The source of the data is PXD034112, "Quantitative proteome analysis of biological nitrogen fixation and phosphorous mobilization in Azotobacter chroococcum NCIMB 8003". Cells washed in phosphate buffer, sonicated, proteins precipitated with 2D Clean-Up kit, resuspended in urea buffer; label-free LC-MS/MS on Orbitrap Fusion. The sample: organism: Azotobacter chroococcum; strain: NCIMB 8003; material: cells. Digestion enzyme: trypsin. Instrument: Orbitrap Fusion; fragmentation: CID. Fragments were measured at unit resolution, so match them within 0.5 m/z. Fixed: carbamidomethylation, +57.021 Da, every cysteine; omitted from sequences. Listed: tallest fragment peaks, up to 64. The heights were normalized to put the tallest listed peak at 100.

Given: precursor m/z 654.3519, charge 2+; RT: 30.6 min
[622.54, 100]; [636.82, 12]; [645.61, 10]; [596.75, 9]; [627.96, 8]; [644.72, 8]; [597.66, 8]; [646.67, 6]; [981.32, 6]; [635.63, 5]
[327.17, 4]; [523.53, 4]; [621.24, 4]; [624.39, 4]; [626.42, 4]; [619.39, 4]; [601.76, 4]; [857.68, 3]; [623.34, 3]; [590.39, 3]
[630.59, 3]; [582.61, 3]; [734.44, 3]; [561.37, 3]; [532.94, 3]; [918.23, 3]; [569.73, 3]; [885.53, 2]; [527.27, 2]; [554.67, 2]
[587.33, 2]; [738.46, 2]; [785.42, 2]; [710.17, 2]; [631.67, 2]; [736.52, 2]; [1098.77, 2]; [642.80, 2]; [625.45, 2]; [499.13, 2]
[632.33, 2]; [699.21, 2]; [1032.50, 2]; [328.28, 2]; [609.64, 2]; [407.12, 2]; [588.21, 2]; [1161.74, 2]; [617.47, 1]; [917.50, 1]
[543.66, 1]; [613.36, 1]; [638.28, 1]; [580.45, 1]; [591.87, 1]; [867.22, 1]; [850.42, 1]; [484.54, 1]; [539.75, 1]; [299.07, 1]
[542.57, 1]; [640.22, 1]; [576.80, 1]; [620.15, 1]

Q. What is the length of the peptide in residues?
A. The peptide has 12 residues.

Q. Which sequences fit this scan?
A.
  IGRPVGSAFM(+15.99)EK	0.99

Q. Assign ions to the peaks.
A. 327.17 b3, 645.61 precursor-18^2, 738.46 b8, 885.53 b9, 981.32 y9

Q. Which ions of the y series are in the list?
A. y9.

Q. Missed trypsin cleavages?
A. No.

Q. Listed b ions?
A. b3, b8 and b9.

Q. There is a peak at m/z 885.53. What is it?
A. m/z 885.53 is labelled b9, which refers to the first 9 residues (IGRPVGSAF), charge 1+.